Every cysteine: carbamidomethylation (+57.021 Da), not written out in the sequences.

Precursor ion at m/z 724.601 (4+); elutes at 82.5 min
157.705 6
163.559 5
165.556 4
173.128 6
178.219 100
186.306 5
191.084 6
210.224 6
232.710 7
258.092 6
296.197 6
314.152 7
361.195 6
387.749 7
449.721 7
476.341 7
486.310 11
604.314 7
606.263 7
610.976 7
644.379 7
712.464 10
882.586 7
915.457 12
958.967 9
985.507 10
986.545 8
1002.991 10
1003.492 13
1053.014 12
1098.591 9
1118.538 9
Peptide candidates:
- MSLLSQMTSSPTDCLFK[+114.0429]HIASGNQK - about even
- MSLLSQMTSSPTDCLFKHIASGNQK[+114.0429] - less likely
Too few site-determining ions to place the modification firmly.
Neutral mass: 2894.375 Da
Fragment annotation, taking the likeliest candidate:
157.705 6 none
163.559 5 none
165.556 4 none
173.128 6 none
178.219 100 none
186.306 5 none
191.084 6 a2
210.224 6 none
232.710 7 none
258.092 6 none
296.197 6 none
314.152 7 b3-H2O
361.195 6 none
387.749 7 none
449.721 7 none
476.341 7 none
486.310 11 none
604.314 7 y6
606.263 7 none
610.976 7 none
644.379 7 none
712.464 10 none
882.586 7 none
915.457 12 y15++
958.967 9 y16++
985.507 10 none
986.545 8 none
1002.991 10 none
1003.492 13 none
1053.014 12 y18++
1098.591 9 none
1118.538 9 y19++

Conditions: The biological material was derived from Homo sapiens. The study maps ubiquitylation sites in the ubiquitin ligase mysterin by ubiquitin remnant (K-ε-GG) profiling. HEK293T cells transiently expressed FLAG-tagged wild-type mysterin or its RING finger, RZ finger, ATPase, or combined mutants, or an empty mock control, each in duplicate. Sample conditions: strain: HEK293T; material: cells; genotype: mysterin wild type overexpression; extract: K-ε-GG ubiquitin remnant peptide enrichment. Protein digestion was performed with trypsin. Measured on Orbitrap Fusion Lumos (HCD).